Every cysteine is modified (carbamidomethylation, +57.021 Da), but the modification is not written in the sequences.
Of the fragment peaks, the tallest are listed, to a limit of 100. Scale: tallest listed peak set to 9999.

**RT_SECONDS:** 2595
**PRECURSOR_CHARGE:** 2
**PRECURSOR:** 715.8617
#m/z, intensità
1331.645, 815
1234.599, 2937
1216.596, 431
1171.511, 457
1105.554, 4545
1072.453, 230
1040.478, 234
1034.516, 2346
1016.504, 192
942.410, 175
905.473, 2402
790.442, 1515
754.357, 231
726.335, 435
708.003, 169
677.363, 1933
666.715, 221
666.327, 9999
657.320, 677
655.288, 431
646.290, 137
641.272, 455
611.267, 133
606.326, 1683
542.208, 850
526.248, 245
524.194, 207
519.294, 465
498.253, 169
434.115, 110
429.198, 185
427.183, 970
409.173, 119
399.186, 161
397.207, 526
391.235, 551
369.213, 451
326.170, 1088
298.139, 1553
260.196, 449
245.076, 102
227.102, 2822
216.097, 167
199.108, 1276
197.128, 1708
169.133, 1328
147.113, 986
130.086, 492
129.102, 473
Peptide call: VPEAEDLASQMLK
Conf.: near certain
Lower-ranked matches: -
PTMs: none
Chemical formula: C61H103N15O22S
Calculated mass: 1429.7123 Da
Precursor error: -2.4 ppm
Intensity explained: 94%
Bond coverage: 12 of 12
Protein match: Cyclin-dependent kinase 15 (CDK15, Q96Q40)
Position in protein: 357-369
Organism: Homo sapiens
Measured neutral mass: 1429.709 Da
Order not fixed by the main ion series: none
Fragment assignments: y_12++ at 666.327, y_10 at 1105.554, y_11 at 1234.599, int PE at 227.102, y_8 at 905.473, y_9 at 1034.516, y_6 at 677.363, b_2 at 197.128, y_5 at 606.326, int PEA at 298.139, y_7 at 790.442, a_2 at 169.133, int PE-CO at 199.108, b_3 at 326.170, y_1 at 147.113, int PEAE at 427.183, int PEAED at 542.208, y_12 at 1331.645, y_12-H2O++ at 657.320, y_3 at 391.235, b_4 at 397.207, y_1-NH3 at 130.086, y_1-H2O at 129.102, y_4 at 519.294, b_6 at 641.272, a_4 at 369.213, y_2 at 260.196, int PEAEDL at 655.288, b_5 at 526.248, b_10 at 1040.478, b_7 at 754.357, y_9-H2O at 1016.504, int AEDL at 429.198, a_5 at 498.253, int SQ at 216.097, int ED at 245.076

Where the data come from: The sample material stems from Homo sapiens. Proteins were digested with trypsin. Fragmentation: HCD.